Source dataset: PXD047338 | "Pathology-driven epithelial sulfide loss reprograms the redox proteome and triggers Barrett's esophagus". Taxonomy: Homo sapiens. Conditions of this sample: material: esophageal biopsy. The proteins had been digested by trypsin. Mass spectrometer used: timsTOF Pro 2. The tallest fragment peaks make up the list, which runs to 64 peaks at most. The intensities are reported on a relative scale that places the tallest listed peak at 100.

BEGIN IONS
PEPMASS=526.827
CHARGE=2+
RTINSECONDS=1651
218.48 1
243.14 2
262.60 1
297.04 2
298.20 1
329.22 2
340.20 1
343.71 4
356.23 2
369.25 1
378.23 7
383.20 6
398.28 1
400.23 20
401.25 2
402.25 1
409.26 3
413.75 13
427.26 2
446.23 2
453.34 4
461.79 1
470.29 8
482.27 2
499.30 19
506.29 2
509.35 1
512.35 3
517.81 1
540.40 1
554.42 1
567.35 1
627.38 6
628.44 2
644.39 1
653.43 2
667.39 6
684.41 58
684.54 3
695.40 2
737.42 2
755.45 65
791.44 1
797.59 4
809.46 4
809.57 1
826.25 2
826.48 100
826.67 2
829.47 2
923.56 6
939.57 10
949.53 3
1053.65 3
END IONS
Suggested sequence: LLAAGKVPQR, confident
Modifications: none; Elemental formula: C47H85N15O12; Monoisotopic mass: 1051.6502 Da; Share of listed intensity explained: 82%; From protein: Plectin (PLEC, Q15149)
Ions assigned: internal-AGKV (356.23), b4 (369.25), y7++ (378.23), y3-NH3 (383.20), y3 (400.23), y8++ (413.75), y9-NH3++ (461.79), y9++ (470.29), y4-NH3 (482.27), y4 (499.30), y5 (627.38), b7 (653.43), y6-NH3 (667.39), y6 (684.41), y7 (755.45), y8-NH3 (809.46), y8 (826.48), y9 (939.57)